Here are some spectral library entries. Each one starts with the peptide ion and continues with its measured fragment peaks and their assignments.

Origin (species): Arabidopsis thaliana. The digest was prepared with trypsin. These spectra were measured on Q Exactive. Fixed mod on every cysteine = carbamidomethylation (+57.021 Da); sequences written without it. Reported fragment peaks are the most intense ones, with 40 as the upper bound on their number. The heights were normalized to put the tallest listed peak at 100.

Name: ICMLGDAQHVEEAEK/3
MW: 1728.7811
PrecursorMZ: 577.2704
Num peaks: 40
129.103 41 y1-18
130.087 38 y1-17
131.119 100
147.113 56 y1
157.134 27
172.115 20
185.166 19
216.081 68
217.138 85 internal ML-28
245.134 10 internal ML
246.129 31 a2
257.097 36
258.146 21 y2-18
264.084 45 internal CM-28
274.123 97 b2
276.157 20 y2
286.141 17 internal LGD
292.079 52 internal CM
347.194 37 y3
405.166 36 b3
421.207 18 y7(2+)
476.235 26 y4
520.754 26 y9(2+)
605.278 45 y5
606.781 56 y11(2+)
663.322 79 y12(2+)
664.309 13
704.348 56 y6
728.842 40 y13(2+)
753.336 10
808.854 17 y14(2+)
809.364 20
841.412 72 y7
866.365 22
937.399 19
1040.503 23 y9
1066.443 19
1155.529 10 y10
1212.558 69 y11
1325.625 24 y12
Estimated confidence: near certain

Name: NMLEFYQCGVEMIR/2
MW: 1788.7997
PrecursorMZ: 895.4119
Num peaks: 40
120.082 41 immonium F
129.103 28
136.077 32 immonium Y
143.119 10
147.115 15
175.120 35 y1
183.151 15
185.166 13
201.125 19
229.120 16
246.094 11 b2
286.141 11 internal GVE
316.116 14
326.174 10
344.148 10
359.174 13 b3
602.797 10
647.318 10
745.391 11
776.414 28
789.432 22
833.436 100
864.408 11 y7
873.447 23
932.507 64
934.497 10
992.477 12 y8
1012.517 12
1031.575 44
1107.512 10
1125.597 25
1155.538 15 y9
1201.666 10
1204.590 32
1224.669 17
1225.653 10
1302.617 13 y10
1431.677 15 y11
1539.778 13
1540.762 10
Estimated confidence: near certain

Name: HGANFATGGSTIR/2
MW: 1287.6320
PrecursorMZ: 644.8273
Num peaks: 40
120.082 3 immonium F
122.072 4
129.103 17
130.087 4
136.077 11
138.067 4
147.114 11
150.067 3
157.135 15
167.094 20 a2
175.120 36 y1
185.130 4
195.089 92 b2
200.140 3
228.135 7
243.110 4 internal GAN
248.116 34 b3-18
266.126 21 b3
363.143 4 b4-17
380.169 19 b4
390.198 8
400.221 6
499.244 14 a5
527.241 12 b5
590.329 23 y6
598.274 8 b6
627.354 13
635.823 23 precursor-18(2+)
636.813 11
691.379 36 y7
762.415 51 y8
830.438 10
909.483 31 y9
1006.501 6 y10-17
1023.530 39 y10
1042.524 4
1094.566 49 y11
1096.554 9
1134.554 9 y12-17
1151.587 100 y12
Estimated confidence: near certain

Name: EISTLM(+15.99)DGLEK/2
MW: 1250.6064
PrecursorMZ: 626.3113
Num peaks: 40
120.082 18
129.067 14
129.103 21 y1-18
130.087 11 y1-17
143.082 8
147.114 19 y1
167.082 11
171.077 9
175.120 26
183.114 9
187.108 8
187.145 11
197.129 36
200.140 9
215.140 100 a2
225.125 11 b2-18
243.135 13 b2
252.111 9
258.146 10 y2-18
276.157 9 y2
312.156 12 b3-18
358.210 27
377.184 10
395.194 13
442.269 15
446.262 25 y4
472.255 10
561.292 21 y5
609.303 12
644.329 19 y6-64
680.353 12
708.327 39 y6
757.413 18 y7-64
793.436 10
821.406 33 y7
858.455 9
922.460 14 y8
924.470 9
945.494 38 y9-64
1009.492 35 y9
Estimated confidence: near certain